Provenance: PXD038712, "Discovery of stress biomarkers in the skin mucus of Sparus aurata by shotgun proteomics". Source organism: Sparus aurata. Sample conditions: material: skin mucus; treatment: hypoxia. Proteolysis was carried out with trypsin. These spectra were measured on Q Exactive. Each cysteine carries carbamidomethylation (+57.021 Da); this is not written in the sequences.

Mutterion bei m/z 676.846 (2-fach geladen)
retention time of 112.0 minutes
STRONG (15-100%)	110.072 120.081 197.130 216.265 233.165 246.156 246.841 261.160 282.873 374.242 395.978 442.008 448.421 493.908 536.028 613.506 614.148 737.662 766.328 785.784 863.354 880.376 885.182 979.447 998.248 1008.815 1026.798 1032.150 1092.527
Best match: FLLVNFEDEAR
ID confidence: 99%
Other contenders: n/a
Elemental formula: C62H93N15O19; Theoretical neutral mass: 1351.6772 Da; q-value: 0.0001; Protein match: Protein transport protein Sec31A (SEC31B, A0A671XY19); Position in protein: 475-485; Residues whose order the peaks leave open: F1-L2, F6-E9, A10-R11
Peak identities: 120.08 imm. F; 233.17 a2; 246.16 y2; 261.16 b2; 374.24 b3; 766.33 y6; 863.35 y7-NH3; 880.38 y7; 979.45 y8; 1092.53 y9